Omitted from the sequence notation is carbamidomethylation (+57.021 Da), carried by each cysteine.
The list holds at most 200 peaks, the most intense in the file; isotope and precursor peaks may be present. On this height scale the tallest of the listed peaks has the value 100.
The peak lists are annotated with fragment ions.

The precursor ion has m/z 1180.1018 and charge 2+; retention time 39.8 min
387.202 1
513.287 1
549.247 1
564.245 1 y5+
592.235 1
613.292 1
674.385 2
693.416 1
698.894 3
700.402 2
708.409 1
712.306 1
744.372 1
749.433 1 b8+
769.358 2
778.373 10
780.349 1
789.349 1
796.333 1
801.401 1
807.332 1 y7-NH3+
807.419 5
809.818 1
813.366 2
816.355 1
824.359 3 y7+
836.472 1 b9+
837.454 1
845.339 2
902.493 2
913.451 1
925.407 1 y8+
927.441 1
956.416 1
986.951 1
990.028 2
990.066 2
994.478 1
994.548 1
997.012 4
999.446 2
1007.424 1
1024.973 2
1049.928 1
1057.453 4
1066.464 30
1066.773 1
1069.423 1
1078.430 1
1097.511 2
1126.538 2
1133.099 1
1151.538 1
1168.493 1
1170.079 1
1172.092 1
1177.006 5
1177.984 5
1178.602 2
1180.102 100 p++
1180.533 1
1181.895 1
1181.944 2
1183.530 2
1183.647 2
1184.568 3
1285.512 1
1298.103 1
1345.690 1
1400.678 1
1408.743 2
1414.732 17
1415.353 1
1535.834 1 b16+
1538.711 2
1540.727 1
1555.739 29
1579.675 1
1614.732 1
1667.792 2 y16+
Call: AAHVISIGSPTLSSLTPYCEAGK
Est. probability: 90%
Modifications: only the fixed ones
Measured neutral mass: 2358.189 Da
Residues the ladder does not order: A1-I7, P10-L15, P17-Y18, C19-K23

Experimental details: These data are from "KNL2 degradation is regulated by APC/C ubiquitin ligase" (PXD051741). Sample species: Arabidopsis thaliana. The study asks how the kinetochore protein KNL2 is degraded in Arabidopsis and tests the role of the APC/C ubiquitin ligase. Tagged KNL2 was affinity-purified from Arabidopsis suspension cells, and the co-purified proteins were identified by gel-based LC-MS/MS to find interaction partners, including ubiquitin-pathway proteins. The sample was digested using trypsin. MS used: maXis.